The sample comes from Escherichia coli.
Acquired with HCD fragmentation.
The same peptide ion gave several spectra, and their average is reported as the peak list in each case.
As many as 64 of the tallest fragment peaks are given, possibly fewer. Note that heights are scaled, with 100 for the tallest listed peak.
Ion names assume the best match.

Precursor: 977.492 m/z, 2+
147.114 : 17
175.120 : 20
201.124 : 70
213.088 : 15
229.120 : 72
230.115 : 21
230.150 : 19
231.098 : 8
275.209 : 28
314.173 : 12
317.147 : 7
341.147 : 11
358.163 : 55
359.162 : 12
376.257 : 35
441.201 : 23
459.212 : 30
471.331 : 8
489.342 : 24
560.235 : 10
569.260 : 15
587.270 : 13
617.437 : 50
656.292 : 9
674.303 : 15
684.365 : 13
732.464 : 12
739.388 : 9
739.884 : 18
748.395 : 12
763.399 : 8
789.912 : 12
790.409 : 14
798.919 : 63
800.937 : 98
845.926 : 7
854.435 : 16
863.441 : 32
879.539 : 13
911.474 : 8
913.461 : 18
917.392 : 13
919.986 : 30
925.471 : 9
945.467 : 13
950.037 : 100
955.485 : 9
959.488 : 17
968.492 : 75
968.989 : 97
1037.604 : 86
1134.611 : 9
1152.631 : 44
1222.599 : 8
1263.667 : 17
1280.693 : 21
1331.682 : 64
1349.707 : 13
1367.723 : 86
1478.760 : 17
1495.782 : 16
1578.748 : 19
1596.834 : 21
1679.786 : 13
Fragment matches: y1 +K (147.11) | y2 +K (275.21) | y3 +T (376.26) | y4 +L (489.34) | y5 +K (617.44) | y6 +D (732.46) | y7 +F (879.54) | y9 +GT (1037.60) | y10 +D (1152.63) | y11 +Q (1280.69) | y12 +S (1367.72) | y12++ (684.37) | y13 +Q (1495.78) | y13++ (748.40) | y14 +T (1596.83) | y14++ (798.92) | y15++ +E (863.44) | y16++ +L (919.99) | b2 +DL (229.12) | b3 +E (358.16) | b4 +T (459.21) | b5 +Q (587.27) | b6 +S (674.30) | b8 +QD (917.39) | b14 (1578.75) | b15 +T (1679.79) | y4-H2O (471.33) | y10-H2O (1134.61) | y11-NH3 (1263.67) | y12-H2O (1349.71) | y13-NH3 (1478.76) | y13-H2O++ (739.39) | y13-NH3++ (739.88) | y14-H2O++ (789.91) | y14-NH3++ (790.41) | y15-H2O++ (854.44) | y16-NH3++ (911.47) | b4-H2O (441.20) | b5-H2O (569.26) | b6-H2O (656.29) | a2 (201.12) | prec-H2O++ (968.49) | prec-NH3++ (968.99) | int. ET-H2O (213.09) | int. TQ (230.12) | int. TK (230.15) | int. ET (231.10) | int. TQS (317.15) | int. ETQ-H2O (341.15) | int. ETQ (359.16)
First choice: DLETQSQDGTFDKLTKK
Reliability: very strong, 99%
Other contenders: -
Mods: none | Theoretical neutral mass: 1952.9691 Da | Cleavages seen: 15 of 16 | Protein: Small ribosomal subunit protein uS2 (rpsB, P0A7V0) | Order taken from the database: G9-T10